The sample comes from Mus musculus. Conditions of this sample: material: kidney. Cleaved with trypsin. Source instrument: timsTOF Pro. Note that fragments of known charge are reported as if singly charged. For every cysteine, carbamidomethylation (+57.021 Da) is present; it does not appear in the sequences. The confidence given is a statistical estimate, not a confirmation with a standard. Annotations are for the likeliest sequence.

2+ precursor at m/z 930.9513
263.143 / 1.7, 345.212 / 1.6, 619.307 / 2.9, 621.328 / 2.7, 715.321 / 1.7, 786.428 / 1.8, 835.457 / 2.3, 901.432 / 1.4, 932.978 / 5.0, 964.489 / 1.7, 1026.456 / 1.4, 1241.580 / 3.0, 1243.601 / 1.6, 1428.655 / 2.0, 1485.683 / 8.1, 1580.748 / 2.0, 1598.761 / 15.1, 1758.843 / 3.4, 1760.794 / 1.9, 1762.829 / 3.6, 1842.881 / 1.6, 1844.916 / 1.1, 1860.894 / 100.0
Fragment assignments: 1860.894 parent | 1598.761 y(13) | 1485.683 y(12) | 619.307 b(6) | 621.328 y(5) | 835.457 y(6) | 1580.748 y(13)-H2O | 1428.655 y(11) | 964.489 y(7) | 263.143 b(2) | 345.212 y(3) | 1026.456 b(9)
Potential peptides:
1. VYIGGEDYEK[+86.0368]EFTPK [0.90]
Modified residues: hydroxyisobutyrylation on K10
Formula: C86H125N17O29
Calculated monoisotopic mass: 1859.8829 Da
Mass error: +2.8 ppm
Bonds covered: 8 of 14
Protein: Indolethylamine N-methyltransferase (Inmt, P40936)